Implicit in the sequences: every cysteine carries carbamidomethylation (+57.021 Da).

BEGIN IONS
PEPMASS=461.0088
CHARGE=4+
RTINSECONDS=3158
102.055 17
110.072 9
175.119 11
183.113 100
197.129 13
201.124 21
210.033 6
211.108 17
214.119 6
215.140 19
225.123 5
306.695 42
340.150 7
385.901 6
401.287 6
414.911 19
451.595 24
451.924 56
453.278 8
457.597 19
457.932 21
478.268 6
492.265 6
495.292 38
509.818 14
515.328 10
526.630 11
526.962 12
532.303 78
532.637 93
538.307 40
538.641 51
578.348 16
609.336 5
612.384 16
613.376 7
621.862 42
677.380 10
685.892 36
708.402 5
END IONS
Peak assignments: 175.119: y1, 401.287: y3, 515.328: y4, 612.384: y5, 306.695: y5++, 453.278: y7++, 509.818: y8++, 578.348: y9++, 385.901: y9+++, 621.862: y10++, 414.911: y10+++, 685.892: y11++, 457.597: y11+++, 495.292: y12+++, 538.307: y13+++, 677.380: y11-NH3++, 211.108: b2-H2O, 340.150: b3-H2O, 102.055: a1, 201.124: a2, 110.072: imm(H), 457.932: y11+++ 13C, 538.641: y13+++ 13C
Suggested sequence: EVEIQSHLRHPNILR, probability 0.99
Monoisotopic mass: 1840.0068 Da | Mass error: -0.4 ppm | Bond coverage: 11 of 14 | Source protein: Aurora kinase A (AURKA, O14965) | Species: Homo sapiens | Precursor neutral mass: 1840.006 Da | Residues the ladder does not order: E1-V2, R9-H10

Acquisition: The origin of the sample is Homo sapiens. Sample details: material: cultured breast cancer cells. The proteins had been digested by trypsin. Which fragmentation method? HCD.